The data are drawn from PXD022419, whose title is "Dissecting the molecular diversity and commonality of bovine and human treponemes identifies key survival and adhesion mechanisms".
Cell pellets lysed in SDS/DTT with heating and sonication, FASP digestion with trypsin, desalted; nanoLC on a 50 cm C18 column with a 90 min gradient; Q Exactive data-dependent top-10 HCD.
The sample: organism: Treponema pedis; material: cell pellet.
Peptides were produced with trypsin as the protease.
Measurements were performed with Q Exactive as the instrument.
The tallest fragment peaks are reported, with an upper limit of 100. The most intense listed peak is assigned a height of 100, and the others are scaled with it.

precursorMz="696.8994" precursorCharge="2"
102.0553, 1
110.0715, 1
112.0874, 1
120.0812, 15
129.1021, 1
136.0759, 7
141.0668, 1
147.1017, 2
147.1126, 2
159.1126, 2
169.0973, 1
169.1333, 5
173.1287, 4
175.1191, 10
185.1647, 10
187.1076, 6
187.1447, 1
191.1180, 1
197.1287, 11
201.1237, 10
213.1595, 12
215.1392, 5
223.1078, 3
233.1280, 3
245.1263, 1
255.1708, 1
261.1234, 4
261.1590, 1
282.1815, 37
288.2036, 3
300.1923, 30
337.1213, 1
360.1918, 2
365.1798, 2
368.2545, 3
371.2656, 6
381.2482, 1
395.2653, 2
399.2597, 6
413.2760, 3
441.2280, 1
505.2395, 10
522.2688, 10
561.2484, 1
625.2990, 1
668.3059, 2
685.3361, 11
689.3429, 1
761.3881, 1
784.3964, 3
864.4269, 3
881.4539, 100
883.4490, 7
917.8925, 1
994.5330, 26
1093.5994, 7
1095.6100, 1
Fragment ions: {"175.12": "y1 +R", "522.27": "y4 +PYS", "685.34": "y5 +Y", "784.40": "y6 +V", "881.45": "y7 +P", "441.23": "y7++", "994.53": "y8 +L", "1093.60": "y9 +V", "187.11": "b2 +VS", "300.19": "b3 +L", "399.26": "b4 +V", "245.13": "y2-NH3", "505.24": "y4-NH3", "668.31": "y5-NH3", "864.43": "y7-NH3", "169.10": "b2-H2O", "282.18": "b3-H2O", "381.25": "b4-H2O", "159.11": "a2", "371.27": "a4", "169.13": "internal PV-CO", "173.13": "internal SL-CO", "185.16": "internal LV-CO", "197.13": "internal PV", "201.12": "internal SL", "213.16": "internal LV", "233.13": "internal YP-CO", "261.12": "internal YP", "360.19": "internal PVY", "413.28": "internal SLVL", "112.09": "immonium R-NH3", "136.08": "immonium Y"}
Top hit: VSLVLPVYPYSR, 99%
Precursor error: +2.1 ppm
Intensity explained: 85%
Bond coverage: 8 of 11
Precursor neutral mass: 1391.784 Da